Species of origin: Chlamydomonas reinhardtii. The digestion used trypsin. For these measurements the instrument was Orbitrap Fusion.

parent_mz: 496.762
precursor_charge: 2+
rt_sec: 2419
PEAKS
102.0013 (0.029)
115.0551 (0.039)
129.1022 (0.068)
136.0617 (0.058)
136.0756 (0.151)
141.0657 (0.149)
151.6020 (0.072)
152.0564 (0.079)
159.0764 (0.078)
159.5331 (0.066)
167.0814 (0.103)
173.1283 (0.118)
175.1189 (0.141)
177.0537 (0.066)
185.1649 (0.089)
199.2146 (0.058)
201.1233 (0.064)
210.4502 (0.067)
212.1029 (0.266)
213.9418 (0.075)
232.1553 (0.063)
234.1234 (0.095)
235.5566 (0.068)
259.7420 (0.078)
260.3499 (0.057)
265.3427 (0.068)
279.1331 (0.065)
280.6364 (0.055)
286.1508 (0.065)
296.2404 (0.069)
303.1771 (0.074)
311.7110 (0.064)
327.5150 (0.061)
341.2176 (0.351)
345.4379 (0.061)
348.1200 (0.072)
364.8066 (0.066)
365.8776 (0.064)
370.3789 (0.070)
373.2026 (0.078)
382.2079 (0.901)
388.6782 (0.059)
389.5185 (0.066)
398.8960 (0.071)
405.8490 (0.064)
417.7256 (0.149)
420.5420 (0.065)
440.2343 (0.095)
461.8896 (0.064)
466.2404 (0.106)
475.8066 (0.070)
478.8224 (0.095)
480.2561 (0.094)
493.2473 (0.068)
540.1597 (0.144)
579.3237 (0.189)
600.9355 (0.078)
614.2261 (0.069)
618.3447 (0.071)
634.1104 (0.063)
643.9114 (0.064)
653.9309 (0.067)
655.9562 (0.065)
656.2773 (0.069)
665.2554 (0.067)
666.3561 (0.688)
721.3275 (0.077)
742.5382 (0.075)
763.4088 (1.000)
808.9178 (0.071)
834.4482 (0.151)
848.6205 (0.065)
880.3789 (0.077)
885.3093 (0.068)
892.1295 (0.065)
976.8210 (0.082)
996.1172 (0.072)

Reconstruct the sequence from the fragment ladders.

Precursor m/z 496.762 at 2+ works out to 991.509 Da neutral mass.

Reading the y ions from the C-terminus, with water plus a proton (19.018) as the start:
y1 175.1189: +156.1011 = R
y2 303.1771: +128.0582 = Q
y3 466.2404: +163.0633 = Y
y4 579.3237: +113.0833 = L/I
y5 666.3561: +87.0324 = S
y6 763.4088: +97.0527 = P
y7 834.4482: +71.0394 = A
Delta (MH+ - last y): 158.07 = a gap consistent with A + S, or G + T

Partial sequence: <158.07>APSLYQR. L stands for leucine or isoleucine, which have the same mass.

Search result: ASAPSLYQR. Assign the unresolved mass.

The gap of 158.07 is AS, calculated 158.069.
Peptide mass: 991.509 Da (calculated).

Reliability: high
What each peak is:
| m/z | ion |
|---|---|
| 136.0756 | immonium Y |
| 141.0657 | b2-H2O |
| 159.0764 | b2 |
| 173.1283 | internal-SL-CO |
| 175.1189 | y1 |
| 201.1233 | internal-SL |
| 212.1029 | b3-H2O |
| 286.1508 | y2-NH3 |
| 303.1771 | y2 |
| 373.2026 | y6-H2O 2+ |
| 382.2079 | y6 2+ |
| 417.7256 | y7 2+ |
| 466.2404 | y3 |
| 579.3237 | y4 |
| 666.3561 | y5 |
| 763.4088 | y6 |
| 834.4482 | y7 |